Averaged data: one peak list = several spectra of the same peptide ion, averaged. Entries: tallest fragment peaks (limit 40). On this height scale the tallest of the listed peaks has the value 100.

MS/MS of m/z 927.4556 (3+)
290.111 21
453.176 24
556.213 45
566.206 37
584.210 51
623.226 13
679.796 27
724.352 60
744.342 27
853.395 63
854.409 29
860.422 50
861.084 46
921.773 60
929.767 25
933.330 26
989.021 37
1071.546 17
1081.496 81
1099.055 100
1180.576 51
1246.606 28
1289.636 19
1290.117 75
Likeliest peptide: AMSMYGYEIVQTLIVDIEPDEHVK, 0.90
Formula: C124H194N28O40S2 | Calculated mass: 2779.3449 Da | Explained intensity: 69%
Interpreted peaks:
b3 290.111
a5 556.213
b5-H2O 566.206
b5 584.210
b6-H2O 623.226
y6 724.352
y7 853.395
y7 isotope 854.409
p-NH3+++ 921.773
b8 933.330
y17++ 989.021
y9 1081.496
y19++ 1099.055
y10 1180.576
y22++ 1289.636

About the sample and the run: This sample is of Zea mays origin. Precursors were fragmented using CID.